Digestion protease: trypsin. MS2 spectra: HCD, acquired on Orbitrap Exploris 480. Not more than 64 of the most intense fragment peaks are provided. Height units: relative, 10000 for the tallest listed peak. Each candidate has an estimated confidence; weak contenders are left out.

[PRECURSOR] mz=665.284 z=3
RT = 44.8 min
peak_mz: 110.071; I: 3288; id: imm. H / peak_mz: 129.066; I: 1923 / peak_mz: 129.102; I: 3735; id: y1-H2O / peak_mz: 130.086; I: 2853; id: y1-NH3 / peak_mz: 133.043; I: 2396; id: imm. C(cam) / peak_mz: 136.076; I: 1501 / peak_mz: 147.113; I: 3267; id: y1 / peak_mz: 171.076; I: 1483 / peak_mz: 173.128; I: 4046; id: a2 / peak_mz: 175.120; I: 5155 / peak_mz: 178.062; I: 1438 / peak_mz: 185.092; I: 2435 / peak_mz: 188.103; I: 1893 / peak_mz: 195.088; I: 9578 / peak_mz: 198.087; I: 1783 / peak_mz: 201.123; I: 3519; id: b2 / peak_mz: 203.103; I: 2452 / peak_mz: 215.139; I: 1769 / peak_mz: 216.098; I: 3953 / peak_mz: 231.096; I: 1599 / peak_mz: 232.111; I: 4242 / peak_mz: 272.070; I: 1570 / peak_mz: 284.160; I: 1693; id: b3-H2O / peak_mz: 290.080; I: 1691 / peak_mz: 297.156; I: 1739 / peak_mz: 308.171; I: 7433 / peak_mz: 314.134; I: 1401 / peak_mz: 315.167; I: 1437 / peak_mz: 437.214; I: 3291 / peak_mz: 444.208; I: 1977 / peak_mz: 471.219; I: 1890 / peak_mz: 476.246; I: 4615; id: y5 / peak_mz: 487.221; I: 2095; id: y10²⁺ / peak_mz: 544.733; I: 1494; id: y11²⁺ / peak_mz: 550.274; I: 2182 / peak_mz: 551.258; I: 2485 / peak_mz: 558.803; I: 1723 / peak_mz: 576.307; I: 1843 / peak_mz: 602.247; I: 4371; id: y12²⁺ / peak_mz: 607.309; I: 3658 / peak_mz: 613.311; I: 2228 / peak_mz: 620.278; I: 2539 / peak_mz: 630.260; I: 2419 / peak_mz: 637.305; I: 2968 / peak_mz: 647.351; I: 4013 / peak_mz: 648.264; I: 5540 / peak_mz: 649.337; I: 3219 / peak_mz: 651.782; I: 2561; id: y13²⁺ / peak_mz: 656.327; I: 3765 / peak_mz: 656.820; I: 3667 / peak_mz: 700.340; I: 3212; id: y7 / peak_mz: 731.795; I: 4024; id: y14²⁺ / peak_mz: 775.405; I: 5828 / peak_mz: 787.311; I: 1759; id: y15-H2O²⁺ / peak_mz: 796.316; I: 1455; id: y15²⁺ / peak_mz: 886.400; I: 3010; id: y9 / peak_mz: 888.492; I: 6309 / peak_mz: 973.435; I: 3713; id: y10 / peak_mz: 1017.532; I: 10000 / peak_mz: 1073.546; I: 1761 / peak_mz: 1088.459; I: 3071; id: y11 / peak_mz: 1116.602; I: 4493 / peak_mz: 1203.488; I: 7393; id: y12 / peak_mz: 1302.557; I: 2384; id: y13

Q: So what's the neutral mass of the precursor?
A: 1992.830 Da, where the mass equals 3 times (m/z − 1.00728).

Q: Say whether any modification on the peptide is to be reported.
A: Yes. To be listed: carbamidomethylation on C6.

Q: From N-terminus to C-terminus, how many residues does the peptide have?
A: Peptide length = 19 residues.

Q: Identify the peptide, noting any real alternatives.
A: LSTTEC(+57.02)VDDSGESHGGNTK - near certain, 99%

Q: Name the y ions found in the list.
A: y1, y5, y7, y9, y10, y11, y12, y13, y14 and y15.

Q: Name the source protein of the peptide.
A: Peroxidasin homolog (Pxdn, Q3UQ28), residues 1406 to 1424.

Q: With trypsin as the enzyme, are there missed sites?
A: No.

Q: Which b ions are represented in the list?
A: b2.